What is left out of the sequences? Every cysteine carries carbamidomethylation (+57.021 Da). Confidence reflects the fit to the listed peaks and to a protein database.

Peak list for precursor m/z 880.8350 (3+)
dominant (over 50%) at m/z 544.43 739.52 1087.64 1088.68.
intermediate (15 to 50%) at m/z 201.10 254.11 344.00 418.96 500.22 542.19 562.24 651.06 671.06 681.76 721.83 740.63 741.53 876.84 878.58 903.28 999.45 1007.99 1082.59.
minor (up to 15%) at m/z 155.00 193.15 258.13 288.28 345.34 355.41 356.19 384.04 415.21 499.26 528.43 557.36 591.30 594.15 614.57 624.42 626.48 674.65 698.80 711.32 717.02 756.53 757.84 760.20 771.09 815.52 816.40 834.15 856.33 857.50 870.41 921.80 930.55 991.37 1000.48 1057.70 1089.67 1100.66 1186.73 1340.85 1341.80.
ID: RLDALGIPYTVTPGVPSFAAAAALLR
Est. probability: 99%
Formula: C122H198N32O33
Monoisotopic mass: 2639.4799 Da
Precursor error: +1.2 ppm
Intensity explained: 54%
Backbone bonds with an ion: 13 of 25
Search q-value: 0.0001
Residues the ladder does not order: R1-D3, A4-G6, P13-G14, P16-F18, L25-R26
Interpreted peaks: 288.28 y2 | 201.10 y3++ | 756.53 y8 | 1087.64 y11 | 544.43 y11++ | 1186.73 y12 | 1340.85 y14 | 671.06 y14++ | 721.83 y15++ | 771.09 y16++ | 1007.99 y20++ | 193.15 b3++ | 626.48 b6 | 739.52 b7 | 418.96 b8++ | 999.45 b9 | 500.22 b9++ | 1100.66 b10 | 651.06 b12++ | 1082.59 b10-H2O | 903.28 y18++ or y9 | 740.63 b7 isotope | 1000.48 b9 isotope | 1088.68 y11 isotope

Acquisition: Sample species: Methylorubrum extorquens PA1. Cells lysed in 8 M urea by sonication, reduced with TCEP, alkylated with iodoacetamide, trypsin-digested, C18-desalted; nanoLC on a 50 cm EASY-Spray C18 column, Orbitrap Fusion DDA top-speed with HCD and ion-trap MS2. Sample conditions: strain: PA1; material: bacterial cells. Proteolysis: trypsin. The mass spectrometer used was Orbitrap Fusion, with HCD as the fragmentation method. Low-resolution MS/MS; allow 0.5 m/z on fragment masses.